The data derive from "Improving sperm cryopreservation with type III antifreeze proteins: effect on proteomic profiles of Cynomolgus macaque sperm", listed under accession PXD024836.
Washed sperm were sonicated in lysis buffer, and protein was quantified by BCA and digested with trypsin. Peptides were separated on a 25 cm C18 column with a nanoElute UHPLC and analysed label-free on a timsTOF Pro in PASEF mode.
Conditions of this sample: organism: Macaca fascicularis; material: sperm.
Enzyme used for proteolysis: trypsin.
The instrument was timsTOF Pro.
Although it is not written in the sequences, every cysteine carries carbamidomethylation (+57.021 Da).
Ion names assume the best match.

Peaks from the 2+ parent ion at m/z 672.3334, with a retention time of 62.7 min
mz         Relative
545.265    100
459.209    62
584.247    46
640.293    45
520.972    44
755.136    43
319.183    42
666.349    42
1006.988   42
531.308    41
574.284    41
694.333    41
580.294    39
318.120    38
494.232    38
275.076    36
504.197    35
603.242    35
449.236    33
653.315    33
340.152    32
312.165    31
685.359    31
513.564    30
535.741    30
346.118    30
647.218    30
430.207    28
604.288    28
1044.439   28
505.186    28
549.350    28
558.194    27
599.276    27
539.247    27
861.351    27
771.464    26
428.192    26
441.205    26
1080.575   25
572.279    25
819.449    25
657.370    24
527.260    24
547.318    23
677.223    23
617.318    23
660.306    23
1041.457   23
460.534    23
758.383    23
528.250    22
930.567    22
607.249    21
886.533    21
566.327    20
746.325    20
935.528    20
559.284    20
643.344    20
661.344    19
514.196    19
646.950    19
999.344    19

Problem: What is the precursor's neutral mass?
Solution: 1342.652 Da, calculated as (m/z − 1.00728) × 2.

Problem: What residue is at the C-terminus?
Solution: The residue is phenylalanine (F).

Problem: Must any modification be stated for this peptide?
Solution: None.

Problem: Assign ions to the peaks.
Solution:
545.27,y_5
275.08,b_2 +NC
346.12,b_3 +A
459.21,b_4 +I
572.28,b_5 +L
685.36,b_6 +I
528.25,y_5-NH3
318.12,a_3
657.37,a_6

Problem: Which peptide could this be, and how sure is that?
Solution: NCAILINPQGPF 98%

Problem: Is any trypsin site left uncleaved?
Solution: No.

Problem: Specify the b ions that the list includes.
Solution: b2, b3, b4, b5 and b6.

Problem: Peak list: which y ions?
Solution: y5.